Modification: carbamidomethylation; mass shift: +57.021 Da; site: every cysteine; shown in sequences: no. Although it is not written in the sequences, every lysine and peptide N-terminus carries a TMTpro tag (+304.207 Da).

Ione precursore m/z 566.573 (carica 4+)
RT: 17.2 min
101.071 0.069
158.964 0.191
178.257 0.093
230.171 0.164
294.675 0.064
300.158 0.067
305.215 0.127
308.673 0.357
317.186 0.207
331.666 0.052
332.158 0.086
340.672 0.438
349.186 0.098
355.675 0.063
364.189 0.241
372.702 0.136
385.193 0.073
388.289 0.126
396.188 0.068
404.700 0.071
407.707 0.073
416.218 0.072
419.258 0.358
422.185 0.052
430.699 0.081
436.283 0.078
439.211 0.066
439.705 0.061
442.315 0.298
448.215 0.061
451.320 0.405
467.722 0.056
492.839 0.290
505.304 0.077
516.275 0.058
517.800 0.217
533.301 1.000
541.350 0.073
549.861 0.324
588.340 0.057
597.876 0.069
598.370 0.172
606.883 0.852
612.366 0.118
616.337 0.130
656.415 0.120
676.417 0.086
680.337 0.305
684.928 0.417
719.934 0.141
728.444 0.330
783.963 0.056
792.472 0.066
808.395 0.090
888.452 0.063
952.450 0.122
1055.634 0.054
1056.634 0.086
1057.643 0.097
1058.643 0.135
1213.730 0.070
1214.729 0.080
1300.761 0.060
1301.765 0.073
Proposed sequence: NNM[Oxidation]QSGVNNTKK
Confidence: 99%
PTMs: oxidation on M3
Calculated mass: 2262.2572 Da
Intensity explained: 59%
Bonds covered: 11 of 11
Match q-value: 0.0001
Organism: Mus musculus
Neutral mass: 2262.263 Da
Order not shown by the fragments: none
Peak assignments:
- immonium Q, 101.07
- tag ion, 305.22
- b1, 419.26
- y2^2, 442.32
- y1, 451.32
- y3^2, 492.84
- a2, 505.30
- b2-17, 516.28
- b2, 533.30
- y4-17^2, 541.35
- y4^2, 549.86
- y5-18^2, 597.88
- y5-17^2, 598.37
- y5^2, 606.88
- b3-64, 616.34
- y6^2, 656.42
- y7-17^2, 676.42
- b3, 680.34
- y7^2, 684.93
- y8-17^2, 719.93
- y8^2, 728.44
- y9-17^2, 783.96
- y9^2, 792.47
- b4, 808.40
- b6-64, 888.45
- b6, 952.45

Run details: The origin of the sample is Mus musculus. Digestion of the proteins employed trypsin. Fragmentation by HCD; spectra measured on Orbitrap Fusion Lumos.